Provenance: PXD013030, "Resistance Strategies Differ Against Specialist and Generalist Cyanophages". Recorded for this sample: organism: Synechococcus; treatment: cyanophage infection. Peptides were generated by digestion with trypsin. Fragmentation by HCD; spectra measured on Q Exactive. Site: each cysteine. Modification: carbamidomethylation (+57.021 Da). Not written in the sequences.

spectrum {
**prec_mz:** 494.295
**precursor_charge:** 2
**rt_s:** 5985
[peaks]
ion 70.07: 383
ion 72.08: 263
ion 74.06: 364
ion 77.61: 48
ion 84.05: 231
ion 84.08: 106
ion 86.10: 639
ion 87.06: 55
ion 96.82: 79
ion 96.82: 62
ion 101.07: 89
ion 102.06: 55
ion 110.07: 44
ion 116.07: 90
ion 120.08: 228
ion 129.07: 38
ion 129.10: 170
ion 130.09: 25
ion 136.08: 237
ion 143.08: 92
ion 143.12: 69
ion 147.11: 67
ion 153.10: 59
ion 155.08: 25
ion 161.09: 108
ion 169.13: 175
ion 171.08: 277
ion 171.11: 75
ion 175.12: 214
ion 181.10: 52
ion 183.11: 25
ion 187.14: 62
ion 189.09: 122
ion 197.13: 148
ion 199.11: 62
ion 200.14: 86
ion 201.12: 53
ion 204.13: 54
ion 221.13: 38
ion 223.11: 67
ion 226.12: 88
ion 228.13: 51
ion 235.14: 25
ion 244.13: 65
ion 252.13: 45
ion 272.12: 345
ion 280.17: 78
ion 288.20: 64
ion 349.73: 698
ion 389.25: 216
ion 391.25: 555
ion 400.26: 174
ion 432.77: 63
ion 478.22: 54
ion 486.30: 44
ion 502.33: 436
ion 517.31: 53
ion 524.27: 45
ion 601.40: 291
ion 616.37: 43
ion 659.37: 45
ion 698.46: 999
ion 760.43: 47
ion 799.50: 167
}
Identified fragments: 175.12 is y1+ +R | 288.20 is y2+ +L | 389.25 is y3+ +T | 502.33 is y4+ +I | 601.40 is y5+ +V | 698.46 is y6+ +P | 349.73 is y6++ | 799.50 is y7+ +T | 400.26 is y7++ | 189.09 is b2+ +ST | 391.25 is y7-H2O++ | 171.08 is b2-H2O+ | 272.12 is b3-H2O+ | 161.09 is a2+ | 169.13 is internal PV-CO | 171.11 is internal TP-CO | 181.10 is internal TP-H2O | 197.13 is internal PV | 199.11 is internal TP | 70.07 is immonium P | 72.08 is immonium V | 74.06 is immonium T | 86.10 is immonium L/I
Peptide call: STTPVITLR
Probability correct: 99%
Mods: none
Share of listed intensity explained: 69%
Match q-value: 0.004
Observed mass: 986.575 Da
Specificity: one end was not made by the enzyme